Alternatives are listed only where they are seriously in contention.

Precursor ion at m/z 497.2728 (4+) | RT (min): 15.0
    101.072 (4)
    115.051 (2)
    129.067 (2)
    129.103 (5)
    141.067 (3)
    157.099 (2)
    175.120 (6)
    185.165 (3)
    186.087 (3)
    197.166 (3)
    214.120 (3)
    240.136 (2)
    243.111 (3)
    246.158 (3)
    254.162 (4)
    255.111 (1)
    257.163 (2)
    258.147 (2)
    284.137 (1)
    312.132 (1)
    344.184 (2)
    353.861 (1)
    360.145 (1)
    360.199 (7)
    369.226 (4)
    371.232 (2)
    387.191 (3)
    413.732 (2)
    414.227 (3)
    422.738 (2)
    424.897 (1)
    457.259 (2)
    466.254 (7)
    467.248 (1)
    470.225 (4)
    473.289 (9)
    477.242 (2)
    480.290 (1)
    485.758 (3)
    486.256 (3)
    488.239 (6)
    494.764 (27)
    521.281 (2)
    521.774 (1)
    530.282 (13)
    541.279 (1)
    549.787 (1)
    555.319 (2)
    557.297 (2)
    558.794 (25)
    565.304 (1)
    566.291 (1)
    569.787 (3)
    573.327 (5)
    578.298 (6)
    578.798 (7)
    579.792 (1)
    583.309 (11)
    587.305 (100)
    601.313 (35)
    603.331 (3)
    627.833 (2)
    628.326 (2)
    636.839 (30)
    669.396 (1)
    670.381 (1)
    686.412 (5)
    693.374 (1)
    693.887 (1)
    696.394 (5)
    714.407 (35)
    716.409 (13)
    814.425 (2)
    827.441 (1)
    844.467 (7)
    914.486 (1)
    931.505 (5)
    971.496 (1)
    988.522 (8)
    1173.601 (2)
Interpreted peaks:
175.120	y1
246.158	y2
360.199	y3
473.289	y4
716.409	y6
844.467	y7
422.738	y7++
931.505	y8
466.254	y8++
988.522	y9
494.764	y9++
530.282	y10++
353.861	y10+++
558.794	y11++
1173.601	y12
587.305	y12++
636.839	y13++
424.897	y13+++
693.374	y14++
258.147	b2
387.191	b3
488.239	b4
714.407	b6
827.441	y7-NH3
413.732	y7-H2O++
414.227	y7-NH3++
971.496	y9-NH3
485.758	y9-H2O++
486.256	y9-NH3++
521.281	y10-H2O++
521.774	y10-NH3++
549.787	y11-H2O++
578.298	y12-H2O++
578.798	y12-NH3++
627.833	y13-H2O++
628.326	y13-NH3++
240.136	b2-H2O
470.225	b4-H2O
583.309	b5-H2O
696.394	b6-H2O
686.412	a6
115.051	internal GG
129.067	internal GA
129.103	internal VG-CO
157.099	internal VG
186.087	internal NA
214.120	internal VGG
243.111	internal GGAG
344.184	internal ETI
101.072	immonium Q
Hits:
1. KEETIIVGGAGSQDKINAR (very strong, 99%)
Modifications: none
Formula: C83H144N26O30
Theoretical neutral mass: 1985.0542 Da
Precursor mass error: +4.0 ppm
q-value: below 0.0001
Order not fixed by the main ion series: K1-E2, D14-K15

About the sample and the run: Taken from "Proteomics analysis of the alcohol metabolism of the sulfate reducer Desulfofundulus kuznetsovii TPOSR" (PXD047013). Sample from Desulfofundulus sp. TPOSR. Recorded for this sample: strain: TPOSR (DSM 110707); genome: GCF_011393055.1; material: cells; treatment: lactate (20 mM) as electron donor; time: mid-exponential phase. Digestion: trypsin. The instrument in this experiment was Orbitrap Exploris 480; ions were fragmented by HCD.